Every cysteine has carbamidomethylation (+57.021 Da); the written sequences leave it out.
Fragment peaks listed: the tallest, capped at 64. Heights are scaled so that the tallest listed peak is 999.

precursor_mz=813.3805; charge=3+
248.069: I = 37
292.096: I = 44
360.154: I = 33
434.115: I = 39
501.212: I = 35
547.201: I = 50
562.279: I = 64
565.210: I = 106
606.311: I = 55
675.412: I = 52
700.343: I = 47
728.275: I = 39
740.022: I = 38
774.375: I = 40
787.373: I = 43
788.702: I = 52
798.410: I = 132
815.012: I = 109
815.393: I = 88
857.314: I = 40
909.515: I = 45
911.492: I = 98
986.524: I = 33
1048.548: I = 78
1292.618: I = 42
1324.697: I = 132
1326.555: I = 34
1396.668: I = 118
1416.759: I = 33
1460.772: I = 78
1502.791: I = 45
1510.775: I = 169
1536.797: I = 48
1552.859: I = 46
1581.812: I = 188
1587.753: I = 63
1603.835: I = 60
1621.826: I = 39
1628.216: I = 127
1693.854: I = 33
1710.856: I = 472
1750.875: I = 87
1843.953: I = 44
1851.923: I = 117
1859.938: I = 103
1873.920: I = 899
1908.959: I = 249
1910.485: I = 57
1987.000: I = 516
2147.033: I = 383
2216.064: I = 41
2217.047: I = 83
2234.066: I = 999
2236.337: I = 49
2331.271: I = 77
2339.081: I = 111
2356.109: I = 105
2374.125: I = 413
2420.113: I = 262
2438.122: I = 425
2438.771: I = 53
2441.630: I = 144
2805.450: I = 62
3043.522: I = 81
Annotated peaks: 562.28 [y5], 798.41 [y7], 911.49 [y8], 1048.55 [y9], 606.31 [y10^2], 1324.70 [y11], 1510.78 [y12], 1581.81 [y13], 1710.86 [y14], 1873.92 [y15], 1987.00 [y16], 2147.03 [y17], 2234.07 [y18], 292.10 [b3], 565.21 [b5], 728.28 [b6], 857.31 [b7], 2216.06 [y18-18], 2217.05 [y18-17], 434.12 [b4-18], 501.21 [b5-64], 547.20 [b5-18], 2438.12 [prec], 248.07 [internal SC]
Rank 1: GM[Oxidation]SCLYEAWLYHLVHGEQTK
Certainty: 99%
Runners-up: none found
Mods: oxidation on M2
Formula: C109H160N28O32S2
Theoretical neutral mass: 2437.1195 Da
Cleavages seen: 13 of 19
Source protein: Testis-expressed protein 19.1 (Tex19.1, Q99MV2)
Residues: 13-32
Organism: Mus musculus
Observed mass: 2437.120 Da
Residues whose order the peaks leave open: G1-M2, V14-H15, G16-K20

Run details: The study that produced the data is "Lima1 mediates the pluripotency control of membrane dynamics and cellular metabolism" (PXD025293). Organism: Mus musculus. Sample details: treatment: proximity-dependent biotinylation of Lima1 interactors; extract: anti-biotin antibody enrichment of biotinylated peptides. Proteins were cut into peptides with trypsin. The experiment used timsTOF Pro as its mass spectrometer. The peak lists were processed by MaxQuant, which moves fragments of known charge to their 1+ m/z.